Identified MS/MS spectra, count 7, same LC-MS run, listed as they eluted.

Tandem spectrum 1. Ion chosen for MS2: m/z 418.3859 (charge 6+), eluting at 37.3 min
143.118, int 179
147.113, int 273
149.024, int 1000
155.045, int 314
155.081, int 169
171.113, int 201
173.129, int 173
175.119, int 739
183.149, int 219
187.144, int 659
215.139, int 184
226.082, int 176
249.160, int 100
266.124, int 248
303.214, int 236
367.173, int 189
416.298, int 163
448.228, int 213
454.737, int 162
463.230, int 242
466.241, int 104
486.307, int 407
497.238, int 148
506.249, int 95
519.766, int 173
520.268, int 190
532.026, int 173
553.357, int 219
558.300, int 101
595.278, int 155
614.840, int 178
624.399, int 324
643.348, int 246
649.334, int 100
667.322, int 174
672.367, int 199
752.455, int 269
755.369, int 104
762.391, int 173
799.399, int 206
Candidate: IGNPLDRDTTHGPQNHQAHLRK (prob. 0.90)
Modified residues: none; Mass error: -1.1 ppm; Measured neutral mass: 2504.272 Da
Identified fragments: 624.40: y(5); 147.11: y(1); 752.46: y(6); 643.35: y(11)²⁺; 303.21: y(2); 553.36: y(4); 171.11: b(2); 143.12: a(2); 614.84: y(10)²⁺; 416.30: y(3)

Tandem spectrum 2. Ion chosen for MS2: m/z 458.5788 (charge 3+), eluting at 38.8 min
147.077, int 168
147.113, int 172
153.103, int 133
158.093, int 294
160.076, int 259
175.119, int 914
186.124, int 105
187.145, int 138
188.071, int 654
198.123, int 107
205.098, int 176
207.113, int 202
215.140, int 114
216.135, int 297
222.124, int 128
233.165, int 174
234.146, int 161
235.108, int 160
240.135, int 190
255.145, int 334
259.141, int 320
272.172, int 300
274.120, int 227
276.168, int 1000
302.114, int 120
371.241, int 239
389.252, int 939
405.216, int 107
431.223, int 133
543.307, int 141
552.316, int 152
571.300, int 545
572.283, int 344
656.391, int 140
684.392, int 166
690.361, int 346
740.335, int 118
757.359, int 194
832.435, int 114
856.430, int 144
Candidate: LFKEVGQDGQPR (prob. 0.99)
Modified residues: none; Mass error: +3.4 ppm; Measured neutral mass: 1372.715 Da
Identified fragments: 389.25: b(3); 175.12: y(1); 572.28: y(5); 255.15: y(2)-NH3; 272.17: y(2); 158.09: y(1)-NH3; 371.24: b(3)-H2O; 757.36: y(7); 233.17: a(2); 856.43: y(8); 740.34: y(7)-NH3; 405.22: int. FKE; 186.12: b(3)-H2O²⁺

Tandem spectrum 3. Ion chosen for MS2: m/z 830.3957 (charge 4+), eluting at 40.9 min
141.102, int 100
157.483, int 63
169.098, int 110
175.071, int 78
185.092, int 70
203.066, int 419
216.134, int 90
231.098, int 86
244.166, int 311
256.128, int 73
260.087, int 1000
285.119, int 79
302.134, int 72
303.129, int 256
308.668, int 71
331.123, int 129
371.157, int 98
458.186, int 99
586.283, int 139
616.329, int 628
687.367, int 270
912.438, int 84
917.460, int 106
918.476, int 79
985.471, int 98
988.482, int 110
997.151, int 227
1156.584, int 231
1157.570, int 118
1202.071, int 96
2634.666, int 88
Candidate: SDGAPASDSKPSSTEAAASSKETPAATEAPSSTPK (prob. 0.90)
Modified residues: none; Mass error: +4.6 ppm; Measured neutral mass: 3317.554 Da
Identified fragments: 260.09: b(3); 616.33: y(6); 203.07: b(2); 244.17: y(2); 687.37: y(7); 303.13: a(4); 1156.58: y(12); 586.28: int. PASDSK; 331.12: b(4); 169.10: int. AP; 917.46: y(9); 141.10: int. AP-CO; 458.19: int. PASDS; 371.16: int. PASD; 1202.07: y(25)²⁺; 216.13: int. SK; 231.10: int. TE; 175.07: a(2); 256.13: int. PAS; 302.13: int. TEA; 308.67: y(6)²⁺; 185.09: int. PS

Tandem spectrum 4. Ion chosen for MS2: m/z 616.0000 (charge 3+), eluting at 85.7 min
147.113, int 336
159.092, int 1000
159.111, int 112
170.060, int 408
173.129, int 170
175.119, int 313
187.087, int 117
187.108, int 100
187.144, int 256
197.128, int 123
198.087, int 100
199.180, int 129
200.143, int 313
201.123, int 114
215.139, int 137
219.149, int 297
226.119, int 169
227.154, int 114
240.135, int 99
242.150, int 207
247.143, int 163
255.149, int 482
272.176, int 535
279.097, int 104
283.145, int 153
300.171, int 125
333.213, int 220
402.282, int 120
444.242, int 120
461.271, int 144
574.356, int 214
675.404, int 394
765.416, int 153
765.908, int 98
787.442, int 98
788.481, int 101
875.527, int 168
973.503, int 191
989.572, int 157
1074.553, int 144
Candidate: WLQWDKNSLTLQSVK (prob. 0.99)
Modified residues: none; Mass error: -0.2 ppm; Measured neutral mass: 1844.978 Da
Identified fragments: 159.09: W immonium; 272.18: a(2); 675.40: y(6); 147.11: y(1); 187.14: int. LT-CO; 333.21: y(3); 574.36: y(5); 242.15: int. LQ; 173.13: int. SL-CO; 875.53: y(8); 989.57: y(9); 461.27: y(4); 215.14: int. LT; 300.17: b(2); 197.13: int. LT-H2O; 444.24: y(4)-NH3; 201.12: int. SL; 788.48: y(7); 187.11: int. SV

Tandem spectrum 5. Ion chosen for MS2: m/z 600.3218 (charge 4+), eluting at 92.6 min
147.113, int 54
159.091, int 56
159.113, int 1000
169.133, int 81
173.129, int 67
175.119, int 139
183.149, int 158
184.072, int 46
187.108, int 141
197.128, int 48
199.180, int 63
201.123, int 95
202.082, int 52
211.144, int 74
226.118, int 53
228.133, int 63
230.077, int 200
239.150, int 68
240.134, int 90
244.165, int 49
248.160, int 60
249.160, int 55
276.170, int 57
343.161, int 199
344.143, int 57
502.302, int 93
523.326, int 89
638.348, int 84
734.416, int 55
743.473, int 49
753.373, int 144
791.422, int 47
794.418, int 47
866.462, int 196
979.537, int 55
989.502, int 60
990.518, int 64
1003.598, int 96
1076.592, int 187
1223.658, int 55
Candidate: SVNDLYVQKQFPILDDFKTK (prob. 0.99)
Modified residues: none; Mass error: +0.0 ppm; Measured neutral mass: 2397.258 Da
Identified fragments: 159.11: a(2); 230.08: int. ND; 343.16: int. NDL; 866.46: y(7); 1076.59: y(9); 183.15: int. PI-CO; 753.37: y(6); 187.11: b(2); 523.33: y(4); 638.35: y(5); 211.14: int. PI; 228.13: int. VQ; 248.16: y(2); 276.17: int. FK; 344.14: int. LDD; 979.54: y(8); 1223.66: y(10); 147.11: y(1); 202.08: int. ND-CO

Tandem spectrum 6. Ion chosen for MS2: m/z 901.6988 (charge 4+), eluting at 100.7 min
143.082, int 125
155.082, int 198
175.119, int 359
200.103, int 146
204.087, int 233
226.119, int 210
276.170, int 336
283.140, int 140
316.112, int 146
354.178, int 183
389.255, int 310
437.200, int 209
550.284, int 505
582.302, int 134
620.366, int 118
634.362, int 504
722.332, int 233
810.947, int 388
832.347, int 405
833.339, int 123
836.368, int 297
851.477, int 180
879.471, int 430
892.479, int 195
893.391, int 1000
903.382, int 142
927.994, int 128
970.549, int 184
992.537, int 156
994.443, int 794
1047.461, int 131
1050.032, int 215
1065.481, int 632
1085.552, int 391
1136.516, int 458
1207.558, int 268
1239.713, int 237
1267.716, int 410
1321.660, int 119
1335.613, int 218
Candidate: FKIPGRVGDSPIPGAGAYAEDAVGAAAATGNGDIMMR (prob. 0.99)
Modified residues: none; Mass error: +1.4 ppm; Measured neutral mass: 3602.766 Da
Identified fragments: 893.39: y(8); 994.44: y(9); 1065.48: y(10); 550.28: y(4); 634.36: b(12)²⁺; 1136.52: y(11); 1267.72: b(12); 1085.55: b(22)²⁺; 810.95: b(17)²⁺; 175.12: y(1); 276.17: b(2); 389.26: b(3); 836.37: y(7); 1207.56: y(12); 1239.71: a(12); 722.33: y(6); 1335.61: y(14); 1050.03: b(21)²⁺; 226.12: int. PGA; 437.20: y(3); 155.08: int. PG; 892.48: b(18)²⁺; 970.55: b(9); 354.18: int. PGAGA; 316.11: int. AED; 200.10: int. AGA; 283.14: int. PGAG; 582.30: int. PGRVGD; 1047.46: y(10)-H2O; 927.99: b(19)²⁺; 143.08: int. AA

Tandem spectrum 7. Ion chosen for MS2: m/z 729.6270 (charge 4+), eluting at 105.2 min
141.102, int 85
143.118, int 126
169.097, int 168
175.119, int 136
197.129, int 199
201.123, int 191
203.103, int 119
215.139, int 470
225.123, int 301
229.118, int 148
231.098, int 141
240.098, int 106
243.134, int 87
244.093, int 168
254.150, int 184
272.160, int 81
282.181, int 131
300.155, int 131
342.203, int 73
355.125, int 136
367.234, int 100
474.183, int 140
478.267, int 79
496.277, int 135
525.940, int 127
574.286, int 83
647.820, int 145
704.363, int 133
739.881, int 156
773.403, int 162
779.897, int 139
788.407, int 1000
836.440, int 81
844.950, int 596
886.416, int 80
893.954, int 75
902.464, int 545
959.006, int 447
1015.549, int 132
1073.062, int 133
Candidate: ELGLTEQDIIDLPALFKMDENRQAR (prob. 0.99)
Modified residues: none; Mass error: -2.4 ppm; Measured neutral mass: 2914.479 Da
Identified fragments: 788.41: y(13)²⁺; 844.95: y(14)²⁺; 902.46: y(15)²⁺; 215.14: a(2); 959.01: y(16)²⁺; 225.12: b(2)-H2O; 201.12: int. DI-CO; 244.09: int. QD; 169.10: int. PA; 773.40: y(6); 739.88: y(12)²⁺; 229.12: int. DI; 647.82: y(10)²⁺; 231.10: int. TE; 474.18: int. TEQD; 779.90: y(13)-NH3²⁺; 175.12: y(1); 496.28: b(5)-H2O; 1073.06: y(18)²⁺; 704.36: y(11)²⁺; 1015.55: y(17)²⁺; 300.16: b(3); 282.18: int. LPA; 525.94: y(13)³⁺; 203.10: int. TE-CO; 243.13: b(2); 141.10: int. PA-CO; 574.29: y(9)²⁺; 836.44: y(14)-NH3²⁺; 272.16: a(3); 886.42: b(8); 893.95: y(15)-NH3²⁺; 342.20: int. DII

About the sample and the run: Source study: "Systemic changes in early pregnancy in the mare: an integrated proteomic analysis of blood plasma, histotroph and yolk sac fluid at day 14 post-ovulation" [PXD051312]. Taxon: Equus caballus. Plasma lysed in Na2CO3 with inhibitors, sonicated, urea/thiourea denatured, reduced (DTT), alkylated (iodoacetamide), Lys-C/trypsin digested, lipids precipitated with formic acid, desalted; processed in batches of 12; LC-MS/MS on Orbitrap (Exactive Plus / Exploris 480). The sample was digested using trypsin. The fragments were produced by HCD.